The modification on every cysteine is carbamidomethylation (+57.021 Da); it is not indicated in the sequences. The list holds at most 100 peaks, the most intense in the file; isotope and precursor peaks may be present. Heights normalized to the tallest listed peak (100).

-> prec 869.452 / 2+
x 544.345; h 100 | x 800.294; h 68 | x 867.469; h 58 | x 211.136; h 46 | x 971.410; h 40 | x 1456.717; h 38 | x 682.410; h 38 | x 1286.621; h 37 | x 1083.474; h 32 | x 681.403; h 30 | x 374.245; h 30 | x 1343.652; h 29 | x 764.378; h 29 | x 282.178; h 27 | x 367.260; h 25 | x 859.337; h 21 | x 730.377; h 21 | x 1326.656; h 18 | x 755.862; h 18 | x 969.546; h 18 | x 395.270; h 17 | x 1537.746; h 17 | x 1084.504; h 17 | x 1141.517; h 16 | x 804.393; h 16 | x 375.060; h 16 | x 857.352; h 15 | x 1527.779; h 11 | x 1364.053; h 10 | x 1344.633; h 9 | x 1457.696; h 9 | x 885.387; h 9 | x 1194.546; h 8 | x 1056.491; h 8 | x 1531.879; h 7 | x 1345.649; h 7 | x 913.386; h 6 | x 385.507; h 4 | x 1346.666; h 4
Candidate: (+26)-ALALGGTCTGEHGIGLGK
Probability correct: 35%
Also possible: n/a
Neutral mass: 1736.889 Da
Peak labels: [(374.245, "y4"), (544.345, "y6"), (681.403, "y7"), (867.469, "y9"), (1286.621, "y13"), (1343.652, "y14"), (1456.717, "y15"), (1527.779, "y16"), (764.378, "y16^2"), (282.178, "b3"), (395.270, "b4"), (1194.546, "b12"), (755.862, "y16-NH3^2")]

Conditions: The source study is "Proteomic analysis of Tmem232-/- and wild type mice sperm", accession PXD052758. Species: Mus musculus. Sample conditions: material: sperm from caudal epididymis; time: 8 weeks old; multiplexed genotypes: Tmem232 knockout and wild type. Peptides were produced with trypsin as the protease. Instrument = timsTOF Pro. Note that fragments of known charge are reported as if singly charged.